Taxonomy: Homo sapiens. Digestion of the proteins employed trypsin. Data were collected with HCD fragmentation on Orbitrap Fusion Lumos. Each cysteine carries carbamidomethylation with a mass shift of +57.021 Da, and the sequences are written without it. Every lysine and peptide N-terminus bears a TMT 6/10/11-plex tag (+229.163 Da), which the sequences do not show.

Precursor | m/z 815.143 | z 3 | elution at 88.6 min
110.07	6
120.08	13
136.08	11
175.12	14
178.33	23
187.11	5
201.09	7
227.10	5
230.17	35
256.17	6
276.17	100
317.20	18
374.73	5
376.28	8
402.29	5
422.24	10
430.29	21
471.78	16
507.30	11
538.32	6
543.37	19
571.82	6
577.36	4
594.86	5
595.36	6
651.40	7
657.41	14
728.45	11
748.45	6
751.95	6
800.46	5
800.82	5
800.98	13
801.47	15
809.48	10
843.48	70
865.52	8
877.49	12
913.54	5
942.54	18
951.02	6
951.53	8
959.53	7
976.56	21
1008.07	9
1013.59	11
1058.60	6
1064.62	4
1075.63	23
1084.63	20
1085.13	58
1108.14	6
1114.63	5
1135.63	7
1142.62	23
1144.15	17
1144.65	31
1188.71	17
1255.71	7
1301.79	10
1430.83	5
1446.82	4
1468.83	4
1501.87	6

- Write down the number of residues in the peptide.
  It has 18 residues.

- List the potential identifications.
  SILNADVAELLVVEKDTR, very strong, 99%

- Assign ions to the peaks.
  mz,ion
175.12,y1
201.09,internal-AE
230.17,whole tag
276.17,y2
317.20,b1
374.73,y4++
402.29,a2
430.29,b2
538.32,y7++
543.37,b3
594.86,y8++
595.36,y8++ iso1
651.40,y9++
657.41,b4
728.45,b5
748.45,y4
800.98,y12++
801.47,y12++ iso1
809.48,precursor-NH3+++
843.48,b6
877.49,y5
942.54,b7
951.02,y15++
951.53,y15++ iso1
959.53,y6-NH3
976.56,y6
1013.59,b8
1058.60,y7-NH3
1075.63,y7
1084.63,b16++
1114.63,a9
1142.62,b9
1188.71,y8
1255.71,b10
1301.79,y9
1430.83,y10
1501.87,y11

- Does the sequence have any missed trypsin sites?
  Missed after K15; count 1.

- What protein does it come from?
  Dimethyladenosine transferase 1, mitochondrial (TFB1M, Q8WVM0), residues 72 to 89.

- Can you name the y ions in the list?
  y1, y2, y4, y5, y6, y7, y8, y9, y10, y11, y12 and y15.